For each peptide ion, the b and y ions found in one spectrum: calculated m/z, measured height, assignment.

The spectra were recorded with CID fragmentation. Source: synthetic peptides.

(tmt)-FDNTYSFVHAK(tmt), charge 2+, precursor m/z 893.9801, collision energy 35
peak 376.276 / 560 [y1]
peak 377.239 / 180 [b1]
peak 415.758 / 20 [y5^2]
peak 447.313 / 760 [y2]
peak 459.274 / 10 [y6^2]
peak 492.266 / 840 [b2]
peak 584.372 / 950 [y3]
peak 591.329 / 40 [y8^2]
peak 606.308 / 190 [b3]
peak 648.351 / 50 [y9^2]
peak 670.827 / 120 [b9^2]
peak 683.440 / 410 [y4]
peak 706.346 / 120 [b10^2]
peak 707.356 / 180 [b4]
peak 830.509 / 460 [y5]
peak 870.419 / 460 [b5]
peak 917.541 / 390 [y6]
peak 957.452 / 320 [b6]
peak 1080.604 / 290 [y7]
peak 1104.520 / 510 [b7]
peak 1181.652 / 190 [y8]
peak 1203.588 / 1000 [b8]
peak 1295.695 / 910 [y9]
peak 1340.647 / 570 [b9]
peak 1410.721 / 260 [y10]
peak 1411.684 / 390 [b10]

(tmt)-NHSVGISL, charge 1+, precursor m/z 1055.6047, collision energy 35
peak 344.213 / 50 [b1]
peak 481.272 / 150 [b2]
peak 568.304 / 260 [b3]
peak 667.372 / 340 [b4]
peak 712.399 / 90 [y7]
peak 724.394 / 420 [b5]
peak 837.478 / 1000 [b6]
peak 924.510 / 230 [b7]

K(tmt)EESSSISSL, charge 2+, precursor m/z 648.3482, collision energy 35
peak 219.134 / 60 [y2]
peak 306.166 / 250 [y3]
peak 419.250 / 50 [y4]
peak 439.227 / 40 [b6^2]
peak 487.308 / 590 [b2]
peak 495.769 / 390 [b7^2]
peak 506.282 / 60 [y5]
peak 539.285 / 310 [b8^2]
peak 582.801 / 270 [b9^2]
peak 593.314 / 70 [y6]
peak 616.350 / 220 [b3]
peak 680.346 / 40 [y7]
peak 703.382 / 90 [b4]
peak 790.414 / 130 [b5]
peak 809.389 / 40 [y8]
peak 877.446 / 190 [b6]
peak 990.531 / 1000 [b7]
peak 1077.562 / 180 [b8]

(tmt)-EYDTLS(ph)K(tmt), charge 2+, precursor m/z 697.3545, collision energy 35
peak 359.213 / 130 [b1]
peak 376.276 / 490 [y1]
peak 522.276 / 120 [b2]
peak 543.274 / 90 [y2]
peak 637.303 / 1000 [b3]
peak 656.358 / 60 [y3]
peak 738.351 / 70 [b4]
peak 757.406 / 310 [y4]
peak 851.435 / 130 [b5]
peak 872.433 / 40 [y5]
peak 1018.433 / 20 [b6]
peak 1035.496 / 50 [y6]

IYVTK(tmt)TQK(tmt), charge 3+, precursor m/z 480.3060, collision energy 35
peak 277.155 / 220 [b2]
peak 303.195 / 60 [y3^2]
peak 376.276 / 570 [y1]
peak 417.768 / 390 [b5^2]
peak 468.292 / 320 [b6^2]
peak 477.271 / 20 [b4]
peak 504.334 / 210 [y2]
peak 532.321 / 1000 [b7^2]
peak 581.882 / 670 [y6^2]
peak 605.382 / 440 [y3]
peak 663.413 / 60 [y7^2]
peak 834.529 / 20 [b5]

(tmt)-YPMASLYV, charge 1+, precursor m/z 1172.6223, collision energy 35
peak 393.234 / 130 [b1]
peak 490.286 / 30 [b2]
peak 621.327 / 120 [b3]
peak 692.364 / 210 [b4]
peak 779.396 / 390 [b5]
peak 780.396 / 260 [y7]
peak 892.480 / 650 [b6]
peak 1055.543 / 1000 [b7]

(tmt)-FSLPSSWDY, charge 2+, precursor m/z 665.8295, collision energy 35
peak 297.108 / 190 [y2]
peak 377.239 / 40 [b1]
peak 464.271 / 40 [b2]
peak 483.187 / 90 [y3]
peak 570.219 / 60 [y4]
peak 577.355 / 1000 [b3]
peak 657.251 / 160 [y5]
peak 674.407 / 10 [b4]
peak 754.304 / 560 [y6]
peak 761.440 / 130 [b5]
peak 848.472 / 300 [b6]
peak 867.388 / 40 [y7]
peak 954.420 / 20 [y8]
peak 1034.551 / 410 [b7]
peak 1149.578 / 170 [b8]

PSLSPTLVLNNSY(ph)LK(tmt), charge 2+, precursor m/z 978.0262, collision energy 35
peak 298.176 / 10 [b3]
peak 376.276 / 410 [y1]
peak 385.208 / 70 [b4]
peak 482.261 / 40 [b5]
peak 489.360 / 250 [y2]
peak 583.309 / 40 [b6]
peak 630.334 / 30 [y8^2]
peak 686.876 / 20 [y9^2]
peak 696.393 / 140 [b7]
peak 732.389 / 140 [y3]
peak 737.399 / 40 [y10^2]
peak 785.926 / 640 [y11^2]
peak 795.461 / 360 [b8]
peak 819.422 / 310 [y4]
peak 829.442 / 270 [y12^2]
peak 885.984 / 100 [y13^2]
peak 908.545 / 260 [b9]
peak 929.500 / 780 [y14^2]
peak 933.464 / 480 [y5]
peak 1022.588 / 80 [b10]
peak 1047.507 / 610 [y6]
peak 1136.631 / 80 [b11]
peak 1160.591 / 1000 [y7]
peak 1223.663 / 50 [b12]
peak 1259.660 / 490 [y8]
peak 1372.744 / 110 [y9]
peak 1466.693 / 40 [b13]
peak 1473.792 / 60 [y10]
peak 1570.844 / 200 [y11]
peak 1579.777 / 120 [b14]
peak 1657.876 / 30 [y12]

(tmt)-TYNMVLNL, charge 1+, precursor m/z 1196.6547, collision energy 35
peak 494.281 / 60 [b2]
peak 608.324 / 230 [b3]
peak 739.365 / 560 [b4]
peak 838.433 / 1000 [b5]
peak 951.517 / 870 [b6]
peak 1065.560 / 680 [b7]

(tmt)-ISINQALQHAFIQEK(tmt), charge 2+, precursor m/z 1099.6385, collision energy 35
peak 343.254 / 140 [b1]
peak 376.276 / 320 [y1]
peak 430.286 / 200 [b2]
peak 505.318 / 230 [y2]
peak 543.370 / 190 [b3]
peak 615.346 / 100 [y8^2]
peak 617.859 / 70 [b9^2]
peak 633.377 / 510 [y3]
peak 653.377 / 60 [b10^2]
peak 657.413 / 330 [b4]
peak 671.888 / 10 [y9^2]
peak 707.406 / 20 [y10^2]
peak 726.912 / 100 [b11^2]
peak 746.461 / 430 [y4]
peak 771.435 / 20 [y11^2]
peak 783.454 / 50 [b12^2]
peak 785.472 / 640 [b5]
peak 828.457 / 170 [y12^2]
peak 847.483 / 60 [b13^2]
peak 856.509 / 780 [b6]
peak 884.999 / 70 [y13^2]
peak 893.529 / 900 [y5]
peak 912.004 / 130 [b14^2]
peak 928.515 / 430 [y14^2]
peak 964.567 / 1000 [y6]
peak 969.593 / 730 [b7]
peak 1101.625 / 70 [y7]
peak 1229.684 / 380 [y8]
peak 1234.711 / 560 [b9]
peak 1305.748 / 420 [b10]
peak 1342.768 / 440 [y9]
peak 1413.805 / 440 [y10]
peak 1452.816 / 320 [b11]
peak 1541.864 / 110 [y11]
peak 1565.900 / 310 [b12]
peak 1655.907 / 200 [y12]
peak 1693.959 / 140 [b13]
peak 1768.991 / 40 [y13]
peak 1823.001 / 150 [b14]
peak 1856.023 / 210 [y14]

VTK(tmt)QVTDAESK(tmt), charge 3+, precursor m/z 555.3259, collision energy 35
peak 201.123 / 39 [b2]
peak 296.679 / 26 [y3^2]
peak 332.197 / 26 [y4^2]
peak 343.724 / 158 [b4^2]
peak 376.276 / 460 [y1]
peak 389.711 / 26 [y5^2]
peak 393.258 / 447 [b5^2]
peak 440.235 / 158 [y6^2]
peak 443.782 / 224 [b6^2]
peak 463.308 / 921 [y2]
peak 489.769 / 79 [y7^2]
peak 501.295 / 474 [b7^2]
peak 536.814 / 1000 [b8^2]
peak 592.350 / 974 [y3]
peak 601.335 / 526 [b9^2]
peak 644.851 / 290 [b10^2]
peak 663.387 / 276 [y4]
peak 686.440 / 118 [b4]
peak 732.427 / 66 [y9^2]
peak 778.414 / 276 [y5]
peak 785.508 / 118 [b5]
peak 879.462 / 487 [y6]
peak 886.556 / 13 [b6]
peak 978.531 / 26 [y7]
peak 1001.583 / 26 [b7]

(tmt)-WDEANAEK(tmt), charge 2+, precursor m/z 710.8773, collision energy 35
peak 376.276 / 410 [y1]
peak 416.250 / 190 [b1]
peak 505.318 / 160 [y2]
peak 531.276 / 1000 [b2]
peak 576.355 / 180 [y3]
peak 660.319 / 450 [b3]
peak 690.398 / 220 [y4]
peak 731.356 / 150 [b4]
peak 761.435 / 470 [y5]
peak 845.399 / 200 [b5]
peak 890.478 / 880 [y6]
peak 916.436 / 190 [b6]
peak 1005.505 / 470 [y7]
peak 1045.479 / 430 [b7]